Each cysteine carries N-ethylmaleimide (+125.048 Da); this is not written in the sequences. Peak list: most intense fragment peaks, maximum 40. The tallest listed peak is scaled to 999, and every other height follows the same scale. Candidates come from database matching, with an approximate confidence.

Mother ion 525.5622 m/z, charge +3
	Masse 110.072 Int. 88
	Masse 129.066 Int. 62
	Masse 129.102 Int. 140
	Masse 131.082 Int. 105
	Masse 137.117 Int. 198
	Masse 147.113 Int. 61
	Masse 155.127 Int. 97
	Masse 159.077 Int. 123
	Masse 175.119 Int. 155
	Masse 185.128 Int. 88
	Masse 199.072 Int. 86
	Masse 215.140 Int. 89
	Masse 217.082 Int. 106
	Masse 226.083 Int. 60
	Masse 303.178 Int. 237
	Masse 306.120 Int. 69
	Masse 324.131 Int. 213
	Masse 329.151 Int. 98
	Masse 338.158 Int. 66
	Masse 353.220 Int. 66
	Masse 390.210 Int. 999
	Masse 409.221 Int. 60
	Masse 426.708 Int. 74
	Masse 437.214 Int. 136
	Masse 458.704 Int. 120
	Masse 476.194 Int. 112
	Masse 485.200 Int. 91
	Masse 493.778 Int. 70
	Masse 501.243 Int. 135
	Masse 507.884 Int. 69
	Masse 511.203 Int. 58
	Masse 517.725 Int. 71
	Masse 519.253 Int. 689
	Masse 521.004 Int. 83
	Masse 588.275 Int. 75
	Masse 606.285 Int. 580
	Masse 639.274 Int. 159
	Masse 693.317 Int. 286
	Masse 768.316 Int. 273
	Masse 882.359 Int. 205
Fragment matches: 110.07 imm(H), 129.07 internal GA, 159.08 a2, 175.12 y1, 199.07 internal SE-H2O, 217.08 internal SE, 303.18 y3, 306.12 b3-H2O, 324.13 b3, 338.16 y7-H2O^2, 390.21 y4, 409.22 a4, 437.21 b4, 476.19 b9-H2O^2, 485.20 b9^2, 501.24 y5-H2O, 519.25 y5, 588.28 y6-H2O, 606.29 y6, 639.27 b6, 693.32 y7, 768.32 b7, 882.36 b8
Putative peptide: GEHISDENSSESGAR
Estimated confidence: near certain, 99%
Alternatives: none in contention
Elemental formula: C60H95N21O29
Theoretical neutral mass: 1573.6605 Da
Precursor error: +2.7 ppm
Intensity explained: 76%
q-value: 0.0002
Species: Drosophila melanogaster
Residues whose order the peaks leave open: G1-H3, S5-D6, G13-A14

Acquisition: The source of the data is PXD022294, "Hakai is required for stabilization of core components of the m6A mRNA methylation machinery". The sample was prepared from Drosophila melanogaster. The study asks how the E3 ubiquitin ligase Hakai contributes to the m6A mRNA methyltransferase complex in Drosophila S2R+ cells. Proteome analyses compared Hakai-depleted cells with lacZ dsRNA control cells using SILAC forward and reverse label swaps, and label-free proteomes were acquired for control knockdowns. Recorded for this sample: strain: S2R+; material: cells; silac mix: Hakai knockdown (heavy) vs lacZ control knockdown (light), forward. Digestion of the proteins employed trypsin. MS/MS on Q Exactive Plus, fragmentation by HCD.